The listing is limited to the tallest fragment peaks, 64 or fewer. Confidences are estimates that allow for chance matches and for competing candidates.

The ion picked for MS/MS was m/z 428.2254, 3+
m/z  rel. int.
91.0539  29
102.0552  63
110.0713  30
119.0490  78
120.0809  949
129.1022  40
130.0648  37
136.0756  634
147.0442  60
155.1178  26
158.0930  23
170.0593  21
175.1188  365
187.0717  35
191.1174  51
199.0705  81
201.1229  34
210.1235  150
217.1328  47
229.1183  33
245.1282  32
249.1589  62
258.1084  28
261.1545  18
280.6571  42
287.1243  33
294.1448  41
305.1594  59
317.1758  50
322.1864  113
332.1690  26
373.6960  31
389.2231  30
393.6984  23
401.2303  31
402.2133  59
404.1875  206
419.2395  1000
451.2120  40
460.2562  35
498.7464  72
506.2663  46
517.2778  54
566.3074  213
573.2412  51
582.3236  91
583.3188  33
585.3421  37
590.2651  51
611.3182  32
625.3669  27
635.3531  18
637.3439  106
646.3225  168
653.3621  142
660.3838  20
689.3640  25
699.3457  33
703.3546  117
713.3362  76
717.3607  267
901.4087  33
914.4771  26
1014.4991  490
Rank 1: KM[Oxidation]LAGEAFPFR
Match confidence: confident
Modified residues: oxidation on M2
Molecular formula: C59H91N15O15S
Calculated mass: 1281.6540 Da
Matched intensity: 59%
Bond coverage: 8 of 10
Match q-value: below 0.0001
Protein match: Zinc finger ZPR1-type domain-containing protein (SMACR_06257, A0A8S8ZHM8)
Location: 251-261
Taxon: Sordaria macrospora
Neutral mass: 1281.654 Da
Peak assignments: 102.0552 [imm E]; 120.0809 [imm F]; 158.0930 [y1-NH3]; 175.1188 [y1]; 187.0717 [internal GE]; 210.1235 [y3++]; 217.1328 [internal FP-CO]; 245.1282 [internal FP]; 258.1084 [internal AGE]; 305.1594 [y2-NH3]; 322.1864 [y2]; 389.2231 [b3]; 401.2303 [y3-H2O]; 402.2133 [y3-NH3]; 419.2395 [y3]; 460.2562 [b4]; 517.2778 [b5]; 566.3074 [y4]; 582.3236 [b6-CH4SO]; 637.3439 [y5]; 646.3225 [b6]; 653.3621 [b7-CH4SO]; 689.3640 [a7]; 699.3457 [b7-H2O]; 717.3607 [b7]

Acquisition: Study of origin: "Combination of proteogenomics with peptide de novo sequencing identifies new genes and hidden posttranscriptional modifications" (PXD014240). The sample was obtained from Sordaria macrospora. Sample details: strain: R19027 (wild type); genotype: wild type; genome: PRJNA391581; material: mycelium; time: 7 days; medium: BMM liquid medium; method: trypsin digestion, pH 8. Protease: trypsin.